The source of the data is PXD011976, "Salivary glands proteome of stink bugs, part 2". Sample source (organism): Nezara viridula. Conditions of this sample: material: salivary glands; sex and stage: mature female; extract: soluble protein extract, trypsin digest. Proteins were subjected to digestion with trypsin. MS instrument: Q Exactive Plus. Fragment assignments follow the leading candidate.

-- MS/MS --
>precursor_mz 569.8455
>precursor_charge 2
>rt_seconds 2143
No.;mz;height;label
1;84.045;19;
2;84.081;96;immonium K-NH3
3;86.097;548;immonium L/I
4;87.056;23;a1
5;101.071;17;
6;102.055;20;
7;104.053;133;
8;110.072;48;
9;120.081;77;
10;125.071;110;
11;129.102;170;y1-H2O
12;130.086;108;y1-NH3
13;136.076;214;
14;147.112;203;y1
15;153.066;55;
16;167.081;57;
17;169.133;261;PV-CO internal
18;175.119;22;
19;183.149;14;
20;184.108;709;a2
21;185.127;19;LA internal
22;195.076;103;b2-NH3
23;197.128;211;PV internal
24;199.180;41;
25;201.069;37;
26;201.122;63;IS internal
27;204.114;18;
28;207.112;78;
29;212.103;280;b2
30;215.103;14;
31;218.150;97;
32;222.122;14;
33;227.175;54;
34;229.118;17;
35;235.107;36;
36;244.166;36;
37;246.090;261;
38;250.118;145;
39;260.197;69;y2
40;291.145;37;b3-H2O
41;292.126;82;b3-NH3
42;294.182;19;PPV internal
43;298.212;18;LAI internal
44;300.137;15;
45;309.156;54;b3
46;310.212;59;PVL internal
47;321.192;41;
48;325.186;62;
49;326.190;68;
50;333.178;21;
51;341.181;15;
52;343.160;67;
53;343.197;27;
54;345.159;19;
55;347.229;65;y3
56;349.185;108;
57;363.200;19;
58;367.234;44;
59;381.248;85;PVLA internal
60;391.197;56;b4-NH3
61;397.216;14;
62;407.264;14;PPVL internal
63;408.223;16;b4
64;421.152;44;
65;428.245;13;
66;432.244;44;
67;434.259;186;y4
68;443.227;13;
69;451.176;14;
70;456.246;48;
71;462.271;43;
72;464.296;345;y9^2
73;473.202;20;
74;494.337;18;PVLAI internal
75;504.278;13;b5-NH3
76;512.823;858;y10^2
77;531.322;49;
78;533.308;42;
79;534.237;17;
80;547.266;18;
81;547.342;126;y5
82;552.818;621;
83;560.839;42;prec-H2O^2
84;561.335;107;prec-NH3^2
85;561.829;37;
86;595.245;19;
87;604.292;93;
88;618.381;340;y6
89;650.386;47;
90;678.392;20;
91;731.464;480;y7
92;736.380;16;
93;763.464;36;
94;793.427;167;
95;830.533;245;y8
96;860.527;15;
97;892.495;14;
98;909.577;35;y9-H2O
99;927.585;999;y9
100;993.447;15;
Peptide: NPPVLAISSLK
Match confidence: 99%
PTMs: none
Calculated mass: 1137.6758 Da
Mass error: +0.6 ppm
Intensity explained: 66%
Cleavages seen: 10 of 10
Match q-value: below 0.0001
From protein: Class II aldolase/adducin N-terminal domain-containing protein (NEZAVI_LOCUS7569, A0A9P0H9I8)
Location: 229-239
Taxon: Nezara viridula
Observed mass: 1137.676 Da
Likely also present: MNVPYC(cam)IIK, 2+, precursor 569.29. Ions: b2 246.090, b3 345.159, y4 533.308, y6 793.427, y7 892.495